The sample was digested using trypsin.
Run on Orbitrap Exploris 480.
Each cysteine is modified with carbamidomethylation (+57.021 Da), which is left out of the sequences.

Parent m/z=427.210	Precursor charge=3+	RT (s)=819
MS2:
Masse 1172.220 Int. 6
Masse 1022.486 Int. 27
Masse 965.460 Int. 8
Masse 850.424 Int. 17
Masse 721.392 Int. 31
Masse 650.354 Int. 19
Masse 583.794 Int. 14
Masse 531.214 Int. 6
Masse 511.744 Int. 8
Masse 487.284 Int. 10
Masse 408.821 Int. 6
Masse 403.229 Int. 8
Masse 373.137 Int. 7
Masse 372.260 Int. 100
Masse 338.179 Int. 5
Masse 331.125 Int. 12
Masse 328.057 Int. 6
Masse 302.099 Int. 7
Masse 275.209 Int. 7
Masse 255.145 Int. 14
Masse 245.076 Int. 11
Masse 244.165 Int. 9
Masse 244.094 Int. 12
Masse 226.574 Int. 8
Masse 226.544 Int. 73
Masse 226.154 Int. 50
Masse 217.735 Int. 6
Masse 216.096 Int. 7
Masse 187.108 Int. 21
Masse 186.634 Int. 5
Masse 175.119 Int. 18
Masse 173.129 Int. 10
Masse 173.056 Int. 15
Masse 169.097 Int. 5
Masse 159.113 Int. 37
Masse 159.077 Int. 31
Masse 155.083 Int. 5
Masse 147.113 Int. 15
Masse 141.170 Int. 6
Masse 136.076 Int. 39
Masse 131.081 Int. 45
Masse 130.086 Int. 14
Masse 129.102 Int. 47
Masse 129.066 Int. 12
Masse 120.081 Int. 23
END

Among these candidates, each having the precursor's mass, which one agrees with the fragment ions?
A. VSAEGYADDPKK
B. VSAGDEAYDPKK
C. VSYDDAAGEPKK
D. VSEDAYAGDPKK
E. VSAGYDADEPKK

VSAGDEAYDPKK, candidate B. How many b and y ions match? 8 for A, 12 for B, 5 for C, 6 for D and 8 for E.

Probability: 99%
What each peak is: 129.07 = int(AG), 129.10 = y1-H2O, 130.09 = y1-NH3, 131.08 = int(SA-CO), 136.08 = Imm-Y, 147.11 = y1, 159.08 = int(SA), 159.11 = a2, 169.10 = b2-H2O, 173.06 = int(GD), 186.63 = y3++, 187.11 = b2, 226.15 = int(PK), 244.09 = int(AGD), 245.08 = int(DE), 275.21 = y2, 302.10 = int(GDE), 331.13 = int(SAGD), 372.26 = y3, 373.14 = int(AGDE), 487.28 = y4, 511.74 = y9++, 650.35 = y5, 721.39 = y6, 850.42 = y7, 965.46 = y8, 1022.49 = y9